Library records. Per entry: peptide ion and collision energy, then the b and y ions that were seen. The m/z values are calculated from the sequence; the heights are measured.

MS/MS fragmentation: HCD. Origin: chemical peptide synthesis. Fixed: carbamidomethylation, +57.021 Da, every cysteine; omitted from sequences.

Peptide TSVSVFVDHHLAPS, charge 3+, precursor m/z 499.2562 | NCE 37
106.050|1.2 (y_1); 189.087|19.2 (b_2)
203.103|100.0 (y_2); 274.140|9.4 (y_3)
288.155|1.5 (b_3); 375.187|3.4 (b_4)
474.256|0.7 (b_5); 511.756|0.6 (y_9^2+)
524.283|2.0 (y_5); 555.272|0.7 (b_10^2+)
561.291|0.5 (y_10^2+); 661.342|2.2 (y_6)
776.369|1.6 (y_7); 875.437|1.8 (y_8)
972.479|0.5 (b_9); 1022.505|2.3 (y_9)
1109.537|0.6 (b_10); 1121.574|0.8 (y_10)
1208.606|0.4 (y_11)

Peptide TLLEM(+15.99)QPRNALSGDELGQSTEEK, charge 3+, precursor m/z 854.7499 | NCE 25
147.113|4.5 (y_1); 215.139|52.2 (b_2)
276.155|5.9 (y_2); 328.223|15.4 (b_3)
457.266|6.6 (b_4); 506.246|5.8 (y_4)
550.282|4.9 (b_9^2+); 585.800|47.0 (b_10^2+)
593.278|19.4 (y_5); 640.286|11.6 (y_12^2+)
642.342|20.0 (b_11^2+); 685.858|9.3 (b_12^2+)
714.369|7.2 (b_13^2+); 721.336|9.7 (y_6)
732.347|9.0 (y_14^2+); 732.360|9.0 (b_6)
771.883|10.3 (b_14^2+); 778.358|67.6 (y_7)
836.404|38.3 (b_15^2+); 891.442|25.1 (y_8)
892.946|19.9 (b_16^2+); 915.945|52.1 (y_17^2+)
979.974|9.9 (y_18^2+); 985.486|10.8 (b_18^2+)
1020.484|7.5 (y_9); 1029.002|4.9 (b_19^2+)
1053.492|23.7 (y_19^2+); 1118.013|53.6 (y_20^2+)
1135.511|10.9 (y_10); 1174.555|100.0 (y_21^2+)
1192.533|23.0 (y_11); 1279.565|38.2 (y_12)
1283.678|13.5 (b_11); 1542.758|4.5 (b_14)

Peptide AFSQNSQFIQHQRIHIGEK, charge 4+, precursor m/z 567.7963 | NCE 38
147.113|91.3 (y_1); 219.113|62.0 (b_2)
276.155|11.0 (y_2); 306.145|10.6 (b_3)
333.177|85.6 (y_3); 446.261|59.4 (y_4)
490.785|22.1 (y_8^2+); 559.315|42.9 (y_9^2+)
583.320|45.0 (y_5); 623.344|43.2 (y_10^2+)
679.886|42.6 (y_11^2+); 753.420|100.0 (y_12^2+)
817.450|24.5 (y_13^2+); 860.966|37.6 (y_14^2+)
917.987|60.1 (y_15^2+); 980.564|28.3 (y_8)
1117.623|42.0 (y_9); 1245.681|11.9 (y_10)

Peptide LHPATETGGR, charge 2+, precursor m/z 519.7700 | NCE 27
251.150|63.9 (b_2); 394.698|8.3 (y_8^2+)
463.228|6.1 (y_9^2+); 519.252|5.4 (y_5)
520.288|13.0 (b_5); 620.300|2.4 (y_6)
691.337|2.2 (y_7); 788.390|100.0 (y_8)

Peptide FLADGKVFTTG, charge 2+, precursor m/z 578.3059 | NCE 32
177.087|34.7 (y_2); 261.160|92.6 (b_2)
278.135|6.0 (y_3); 332.197|8.2 (b_3)
425.203|3.1 (y_4); 447.224|5.8 (b_4)
448.230|3.6 (y_9^2+); 504.245|2.1 (b_5)
524.271|1.9 (y_5); 632.340|5.4 (b_6)
652.366|4.6 (y_6); 709.388|29.2 (y_7)
731.409|14.9 (b_7); 824.415|35.5 (y_8)
878.477|7.9 (b_8); 895.452|100.0 (y_9)
979.525|4.9 (b_9); 1008.536|7.9 (y_10)

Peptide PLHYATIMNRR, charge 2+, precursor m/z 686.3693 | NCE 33
175.119|100.0 (y_1); 211.144|5.4 (b_2)
348.203|52.4 (b_3); 511.266|14.1 (b_4)
512.771|9.8 (y_8^2+); 576.303|6.8 (y_4)
581.301|96.9 (y_9^2+); 582.303|26.3 (b_5)
637.843|27.5 (y_10^2+); 683.351|7.0 (b_6)
790.435|8.6 (y_6); 861.472|22.3 (y_7)
1024.536|27.9 (y_8); 1161.595|7.1 (y_9)
1197.620|16.9 (b_10)

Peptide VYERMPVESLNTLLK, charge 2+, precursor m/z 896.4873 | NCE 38
147.113|96.7 (y_1); 260.197|90.7 (y_2)
263.139|38.8 (b_2); 373.281|21.0 (y_3)
546.263|38.5 (b_9^2+); 548.283|55.5 (b_4)
679.323|46.7 (b_5); 875.444|52.5 (b_7)
1004.487|100.0 (b_8); 1091.519|79.9 (b_9)
1204.603|62.9 (b_10); 1318.646|35.1 (b_11)
1419.694|37.4 (b_12); 1532.778|20.7 (b_13)

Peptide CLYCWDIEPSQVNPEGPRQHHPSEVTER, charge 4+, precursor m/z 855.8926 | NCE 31
175.119|31.8 (y_1); 274.122|70.0 (b_2)
437.185|43.6 (b_3); 597.216|11.9 (b_4)
761.040|33.0 (y_20^3+); 765.382|23.3 (y_13^2+)
817.405|45.5 (y_7); 878.430|62.5 (y_15^2+)
898.322|12.0 (b_6); 935.451|30.2 (y_16^2+)
984.985|30.2 (y_17^2+); 1092.531|19.8 (y_19^2+)
1141.057|100.0 (y_20^2+); 1205.578|27.1 (y_21^2+)
1262.120|10.7 (y_22^2+); 1319.634|10.9 (y_23^2+)

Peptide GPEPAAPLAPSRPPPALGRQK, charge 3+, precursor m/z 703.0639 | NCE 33
147.113|1.4 (y_1); 155.081|20.9 (b_2)
284.124|11.1 (b_3); 381.177|1.7 (b_4)
452.214|1.8 (b_5); 482.290|0.9 (y_9^2+)
523.251|5.0 (b_6); 652.383|15.9 (y_12^2+)
687.902|12.3 (y_13^2+); 744.444|8.3 (y_14^2+)
769.468|1.0 (y_7); 792.970|100.0 (y_15^2+)
828.489|21.3 (y_16^2+); 864.007|22.1 (y_17^2+)
866.521|1.1 (y_8); 912.534|81.1 (y_18^2+)
963.573|10.5 (y_9); 977.055|10.9 (y_19^2+)